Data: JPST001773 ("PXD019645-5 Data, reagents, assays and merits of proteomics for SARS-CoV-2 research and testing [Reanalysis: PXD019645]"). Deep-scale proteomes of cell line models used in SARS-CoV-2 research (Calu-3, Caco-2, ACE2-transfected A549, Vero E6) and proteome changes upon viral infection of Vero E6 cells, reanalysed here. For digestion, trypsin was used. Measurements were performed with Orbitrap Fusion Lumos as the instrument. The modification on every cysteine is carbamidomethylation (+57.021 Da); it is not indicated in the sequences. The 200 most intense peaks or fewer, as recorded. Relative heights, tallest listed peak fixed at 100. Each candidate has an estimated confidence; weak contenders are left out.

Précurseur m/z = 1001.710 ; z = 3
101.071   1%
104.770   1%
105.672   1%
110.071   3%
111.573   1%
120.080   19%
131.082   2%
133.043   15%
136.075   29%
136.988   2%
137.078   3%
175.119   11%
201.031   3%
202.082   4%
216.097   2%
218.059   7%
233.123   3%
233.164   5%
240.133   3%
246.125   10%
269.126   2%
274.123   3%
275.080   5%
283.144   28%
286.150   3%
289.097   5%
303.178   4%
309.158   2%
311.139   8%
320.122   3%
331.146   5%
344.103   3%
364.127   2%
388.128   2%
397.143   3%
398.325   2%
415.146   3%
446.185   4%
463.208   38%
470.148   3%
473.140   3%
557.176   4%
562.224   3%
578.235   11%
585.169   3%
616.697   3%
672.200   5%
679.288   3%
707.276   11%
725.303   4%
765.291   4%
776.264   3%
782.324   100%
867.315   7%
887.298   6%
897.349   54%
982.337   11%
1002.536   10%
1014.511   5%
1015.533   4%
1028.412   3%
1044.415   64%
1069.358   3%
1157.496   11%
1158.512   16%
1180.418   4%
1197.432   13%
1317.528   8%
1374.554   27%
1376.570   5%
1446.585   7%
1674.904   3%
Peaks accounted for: [(175.119, "y1"), (303.178, "y2"), (463.208, "y3"), (578.235, "y4"), (725.303, "y5"), (782.324, "y6"), (897.349, "y7"), (1044.415, "y8"), (1157.496, "y9"), (1317.528, "y10"), (1374.554, "y11"), (311.139, "b2"), (707.276, "b6"), (867.315, "b7"), (982.337, "b8"), (1069.358, "b9"), (1197.432, "b10"), (286.150, "y2-NH3"), (446.185, "y3-NH3"), (765.291, "y6-NH3"), (1180.418, "b10-NH3"), (283.144, "a2"), (679.288, "a6"), (202.082, "int. NS"), (216.097, "int. SQ"), (218.059, "int. GC"), (246.125, "int. CL-CO"), (274.123, "int. CL"), (275.080, "int. CN"), (289.097, "int. QC"), (320.122, "int. FDG"), (397.143, "int. SDGH"), (470.148, "int. DGHC"), (101.071, "imm Q"), (110.071, "imm H"), (120.080, "imm F"), (133.043, "imm C(cam)"), (136.075, "imm Y"), (137.078, "imm Y isotope")]
Candidate: YFSDGHCDSQCNSAGCLFDGFDCQR [99%]
Modified residues: only the fixed ones | Elemental formula: C122H171N37O45S4 | Calculated mass: 3002.1113 Da | Residues whose order the peaks leave open: Y1-F2, S3-H6, C11-A14